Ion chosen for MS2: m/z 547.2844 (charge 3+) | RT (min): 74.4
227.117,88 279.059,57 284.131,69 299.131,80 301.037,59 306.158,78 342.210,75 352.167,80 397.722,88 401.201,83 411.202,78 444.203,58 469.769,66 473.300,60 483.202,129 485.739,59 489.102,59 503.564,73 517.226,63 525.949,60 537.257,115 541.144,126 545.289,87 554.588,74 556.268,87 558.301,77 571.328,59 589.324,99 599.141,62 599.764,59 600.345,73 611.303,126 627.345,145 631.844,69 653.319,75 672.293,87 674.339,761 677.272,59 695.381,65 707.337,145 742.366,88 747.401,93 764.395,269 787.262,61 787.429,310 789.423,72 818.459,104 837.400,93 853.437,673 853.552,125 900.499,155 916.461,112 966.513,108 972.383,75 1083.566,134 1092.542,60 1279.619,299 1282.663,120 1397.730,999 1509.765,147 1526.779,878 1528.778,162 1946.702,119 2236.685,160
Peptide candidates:
* IEDRLPELEQLER 0.90
Modified residues: none; Molecular formula: C70H118N20O25; Monoisotopic mass: 1638.8577 Da; Precursor mass error: -16.0 ppm; Intensity explained: 44%; Bond coverage: 6 of 12; From protein: U3 small nucleolar RNA-associated protein 6 homolog (UTP6, Q9NYH9); Species: Homo sapiens; Stretches of unproven order: D3-L5, E9-R13
Peak labels: y11 1397.730; y12 1526.779; y5 674.339; b7 853.437; y6 787.429; y12-NH3 1509.765; b5 627.345; y7 916.461; b8 966.513

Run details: Biological source: Homo sapiens. Digestion enzyme: trypsin. For these measurements the instrument was timsTOF Pro 2.